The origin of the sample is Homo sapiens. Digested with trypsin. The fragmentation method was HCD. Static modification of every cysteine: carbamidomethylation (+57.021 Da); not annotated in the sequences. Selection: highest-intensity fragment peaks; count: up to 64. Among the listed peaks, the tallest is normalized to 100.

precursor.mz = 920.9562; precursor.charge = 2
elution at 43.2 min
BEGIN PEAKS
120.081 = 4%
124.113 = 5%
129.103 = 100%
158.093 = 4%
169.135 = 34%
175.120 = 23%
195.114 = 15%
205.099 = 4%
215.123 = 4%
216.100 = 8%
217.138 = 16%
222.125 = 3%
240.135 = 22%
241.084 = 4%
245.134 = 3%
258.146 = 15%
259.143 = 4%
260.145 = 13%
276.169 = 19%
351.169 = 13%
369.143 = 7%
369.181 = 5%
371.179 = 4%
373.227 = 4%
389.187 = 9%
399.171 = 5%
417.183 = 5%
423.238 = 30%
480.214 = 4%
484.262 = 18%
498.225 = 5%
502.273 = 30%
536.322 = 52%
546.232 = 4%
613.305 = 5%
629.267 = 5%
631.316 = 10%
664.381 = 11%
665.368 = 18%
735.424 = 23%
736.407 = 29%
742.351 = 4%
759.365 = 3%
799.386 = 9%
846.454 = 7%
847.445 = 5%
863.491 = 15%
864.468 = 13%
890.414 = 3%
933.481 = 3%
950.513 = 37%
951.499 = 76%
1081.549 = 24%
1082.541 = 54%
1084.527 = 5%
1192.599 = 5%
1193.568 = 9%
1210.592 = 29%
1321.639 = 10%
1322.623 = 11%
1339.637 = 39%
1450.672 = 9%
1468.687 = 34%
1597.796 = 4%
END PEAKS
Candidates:
  LMKEEQMSQAQ[Deamidated]LFTR, 0.85
  LMKEEQMSQ[Deamidated]AQLFTR, 0.15
The site of the modification is ambiguous.
Modified residues: deamidation on Q11 | Formula: C78H129N21O26S2 | Calculated monoisotopic mass: 1839.8859 Da | Precursor mass error: +6.5 ppm | Bonds covered: 13 of 14 | From protein: Acyl-coenzyme A thioesterase THEM4 (THEM4, Q5T1C6) | Position in protein: 99-113 | Precursor neutral mass: 1839.898 Da | Order taken from the database: L1-M2
Fragment annotation for the first candidate: 175.120 -> y1; 276.169 -> y2; 423.238 -> y3; 536.322 -> y4; 665.368 -> y5; 736.407 -> y6; 864.468 -> y7; 951.499 -> y8; 1082.541 -> y9; 1210.592 -> y10; 1339.637 -> y11; 1468.687 -> y12; 245.134 -> b2; 373.227 -> b3; 502.273 -> b4; 631.316 -> b5; 759.365 -> b6; 890.414 -> b7; 158.093 -> y1-17; 259.143 -> y2-17; 846.454 -> y7-18; 847.445 -> y7-17; 933.481 -> y8-18; 1192.599 -> y10-18; 1193.568 -> y10-17; 1321.639 -> y11-18; 1322.623 -> y11-17; 1450.672 -> y12-18; 484.262 -> b4-18; 613.305 -> b5-18; 742.351 -> b6-17; 217.138 -> a2; 216.100 -> internal SQ; 240.135 -> internal KE-18; 258.146 -> internal KE; 260.145 -> internal MK; 371.179 -> internal MKE-18; 389.187 -> internal MKE; 120.081 -> immonium F